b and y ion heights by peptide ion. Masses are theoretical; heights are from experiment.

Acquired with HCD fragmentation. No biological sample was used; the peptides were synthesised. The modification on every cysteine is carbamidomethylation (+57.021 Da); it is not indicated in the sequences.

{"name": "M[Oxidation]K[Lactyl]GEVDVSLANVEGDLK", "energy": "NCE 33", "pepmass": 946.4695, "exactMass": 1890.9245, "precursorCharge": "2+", "mz_values": [147.113, 260.197, 348.159, 375.224, 405.180, 432.245, 534.223, 561.288, 633.291, 660.356, 748.318, 774.399, 845.436, 847.387, 934.419, 958.520, 1045.552, 1144.621, 1259.648, 1358.716, 1487.759, 1544.780], "intensity_values": [171, 316, 897, 67, 454, 331, 530, 475, 170, 222, 214, 406, 464, 56, 51, 286, 1000, 416, 631, 358, 133, 542], "annotation": ["y(1)", "y(2)", "b(2)", "y(3)", "b(3)", "y(4)", "b(4)", "y(5)", "b(5)", "y(6)", "b(6)", "y(7)", "y(8)", "b(7)", "b(8)", "y(9)", "y(10)", "y(11)", "y(12)", "y(13)", "y(14)", "y(15)"]}

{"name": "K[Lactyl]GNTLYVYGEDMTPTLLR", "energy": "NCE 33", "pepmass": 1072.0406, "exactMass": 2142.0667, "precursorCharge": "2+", "mz_values": [175.119, 258.145, 288.203, 372.188, 401.287, 473.235, 502.335, 586.320, 599.388, 700.435, 749.383, 831.476, 848.451, 886.450, 946.503, 1075.545, 1132.567, 1295.630, 1394.698, 1557.762, 1670.846, 1771.894, 1885.936, 1942.958], "intensity_values": [174, 99, 42, 234, 33, 146, 11, 56, 225, 91, 44, 293, 18, 18, 153, 86, 688, 1000, 636, 693, 151, 55, 16, 13], "annotation": ["y(1)", "b(2)", "y(2)", "b(3)", "y(3)", "b(4)", "y(4)", "b(5)", "y(5)", "y(6)", "b(6)", "y(7)", "b(7)", "y(15)++", "y(8)", "y(9)", "y(10)", "y(11)", "y(12)", "y(13)", "y(14)", "y(15)", "y(16)", "y(17)"]}

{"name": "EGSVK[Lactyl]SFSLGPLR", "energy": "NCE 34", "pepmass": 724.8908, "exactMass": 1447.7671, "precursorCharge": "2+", "mz_values": [175.119, 187.071, 274.103, 288.203, 373.172, 385.256, 442.277, 555.361, 573.288, 642.393, 789.462, 876.494, 1076.610, 1175.678, 1262.710], "intensity_values": [174, 37, 136, 22, 22, 63, 278, 113, 14, 267, 333, 1000, 579, 48, 19], "annotation": ["y(1)", "b(2)", "b(3)", "y(2)", "b(4)", "y(3)", "y(4)", "y(5)", "b(5)", "y(6)", "y(7)", "y(8)", "y(9)", "y(10)", "y(11)"]}

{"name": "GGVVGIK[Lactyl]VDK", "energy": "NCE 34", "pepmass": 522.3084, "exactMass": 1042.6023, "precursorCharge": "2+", "mz_values": [115.050, 147.113, 214.119, 262.140, 313.187, 337.708, 342.208, 361.208, 370.208, 415.753, 561.324, 674.408, 683.409, 731.430, 830.498, 929.567], "intensity_values": [15, 78, 525, 124, 35, 10, 28, 156, 16, 88, 236, 128, 8, 1000, 460, 12], "annotation": ["b(2)", "y(1)", "b(3)", "y(2)", "b(4)", "y(5)++", "b(7)++", "y(3)", "b(5)", "y(7)++", "y(4)", "y(5)", "b(7)", "y(6)", "y(7)", "y(8)"]}

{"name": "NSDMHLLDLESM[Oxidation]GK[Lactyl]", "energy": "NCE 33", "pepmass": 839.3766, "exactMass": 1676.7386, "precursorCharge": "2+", "mz_values": [110.071, 585.209, 681.326, 698.293, 752.349, 811.377, 980.461, 1093.545], "intensity_values": [88, 637, 68, 107, 79, 72, 1000, 745], "annotation": ["imm H", "b(5)", "y(11)++", "b(6)", "y(6)", "b(7)", "y(8)", "y(9)"]}

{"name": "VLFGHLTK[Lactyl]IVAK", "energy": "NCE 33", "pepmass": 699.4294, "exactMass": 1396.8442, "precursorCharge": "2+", "mz_values": [147.113, 213.160, 218.150, 317.218, 430.302, 484.782, 491.308, 519.819, 554.309, 593.353, 630.419, 649.895, 667.393, 731.466, 768.440, 844.550, 968.556, 981.609, 1038.631, 1081.641, 1180.709, 1185.699, 1251.746], "intensity_values": [606, 704, 844, 438, 102, 236, 776, 355, 191, 976, 205, 450, 193, 679, 132, 725, 1000, 321, 598, 512, 294, 500, 74], "annotation": ["y(1)", "b(2)", "y(2)", "y(3)", "y(4)", "b(8)++", "y(8)++", "y(9)++", "b(5)", "y(10)++", "y(5)", "y(11)++", "b(6)", "y(6)", "b(7)", "y(7)", "b(8)", "y(8)", "y(9)", "b(9)", "b(10)", "y(10)", "b(11)"]}

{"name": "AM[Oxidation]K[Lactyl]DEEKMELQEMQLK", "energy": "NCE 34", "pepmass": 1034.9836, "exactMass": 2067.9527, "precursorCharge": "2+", "mz_values": [147.113, 219.080, 519.296, 776.397, 1018.524], "intensity_values": [564, 395, 405, 794, 1000], "annotation": ["y(1)", "b(2)", "y(4)", "y(6)", "y(8)"]}

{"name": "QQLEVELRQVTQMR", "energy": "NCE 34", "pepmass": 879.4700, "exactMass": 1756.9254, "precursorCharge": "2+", "mz_values": [175.119, 257.124, 370.208, 499.251, 516.293, 598.320, 727.362, 840.446, 996.547, 1124.606], "intensity_values": [615, 635, 1000, 226, 257, 380, 352, 238, 136, 180], "annotation": ["y(1)", "b(2)", "b(3)", "b(4)", "y(8)++", "b(5)", "b(6)", "b(7)", "b(8)", "b(9)"]}

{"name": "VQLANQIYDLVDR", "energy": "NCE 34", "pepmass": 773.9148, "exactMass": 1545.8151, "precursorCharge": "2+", "mz_values": [175.119, 228.134, 290.146, 341.218, 389.214, 412.255, 502.298, 526.298, 617.325, 654.357, 780.389, 893.473, 1021.531, 1135.574, 1206.611, 1319.695], "intensity_values": [441, 1000, 102, 325, 80, 62, 376, 39, 144, 28, 482, 370, 194, 474, 542, 566], "annotation": ["y(1)", "b(2)", "y(2)", "b(3)", "y(3)", "b(4)", "y(4)", "b(5)", "y(5)", "b(6)", "y(6)", "y(7)", "y(8)", "y(9)", "y(10)", "y(11)"]}

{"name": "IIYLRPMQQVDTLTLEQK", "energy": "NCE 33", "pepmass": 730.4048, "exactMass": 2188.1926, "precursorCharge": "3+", "mz_values": [147.113, 227.175, 275.171, 390.239, 404.214, 517.298, 618.346, 659.424, 832.477, 843.946, 887.517, 900.488, 947.504, 982.019, 1015.576, 1038.562, 1046.573, 1143.634, 1530.783], "intensity_values": [307, 686, 302, 123, 245, 177, 322, 168, 205, 69, 71, 251, 445, 1000, 160, 216, 135, 193, 63], "annotation": ["y(1)", "b(2)", "y(2)", "b(3)", "y(3)", "y(4)", "y(5)", "b(5)", "y(7)", "y(14)++", "b(7)", "y(15)++", "y(8)", "y(16)++", "b(8)", "y(17)++", "y(9)", "b(9)", "y(13)"]}

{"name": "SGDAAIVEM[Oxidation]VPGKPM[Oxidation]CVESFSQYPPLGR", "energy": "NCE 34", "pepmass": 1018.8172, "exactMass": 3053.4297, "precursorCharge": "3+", "mz_values": [145.061, 175.119, 232.140, 260.088, 331.125, 402.162, 442.277, 515.246, 539.330, 702.393], "intensity_values": [107, 334, 186, 237, 180, 250, 279, 146, 1000, 949], "annotation": ["b(2)", "y(1)", "y(2)", "b(3)", "b(4)", "b(5)", "y(4)", "b(6)", "y(5)", "y(6)"]}

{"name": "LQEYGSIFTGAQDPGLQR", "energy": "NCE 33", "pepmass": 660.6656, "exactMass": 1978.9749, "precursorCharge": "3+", "mz_values": [175.119, 242.150, 285.672, 303.178, 371.193, 416.262, 473.283, 534.256, 570.336, 678.309, 685.363, 791.393, 813.421, 884.458, 941.480, 1042.528, 1189.596], "intensity_values": [174, 145, 72, 33, 66, 23, 57, 14, 1000, 41, 119, 91, 149, 60, 187, 86, 36], "annotation": ["y(1)", "b(2)", "y(5)++", "y(2)", "b(3)", "y(3)", "y(4)", "b(4)", "y(5)", "b(6)", "y(6)", "b(7)", "y(7)", "y(8)", "y(9)", "y(10)", "y(11)"]}

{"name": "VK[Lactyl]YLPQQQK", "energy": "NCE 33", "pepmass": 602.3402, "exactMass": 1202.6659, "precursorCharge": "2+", "mz_values": [147.113, 300.192, 403.230, 463.255, 531.289, 576.339, 628.341, 741.425, 904.489, 1104.605], "intensity_values": [104, 472, 68, 216, 37, 24, 1000, 207, 457, 35], "annotation": ["y(1)", "b(2)", "y(3)", "b(3)", "y(4)", "b(4)", "y(5)", "y(6)", "y(7)", "y(8)"]}

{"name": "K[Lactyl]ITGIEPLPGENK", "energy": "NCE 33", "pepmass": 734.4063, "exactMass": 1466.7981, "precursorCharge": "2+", "mz_values": [147.113, 261.156, 314.207, 329.182, 415.255, 447.220, 472.277, 544.273, 634.348, 754.409, 924.540, 1053.557, 1154.605], "intensity_values": [1000, 82, 309, 34, 91, 35, 71, 715, 28, 173, 33, 64, 144], "annotation": ["y(1)", "y(2)", "b(2)", "y(6)++", "b(3)", "y(4)", "b(4)", "y(5)", "y(12)++", "y(7)", "b(8)", "y(10)", "y(11)"]}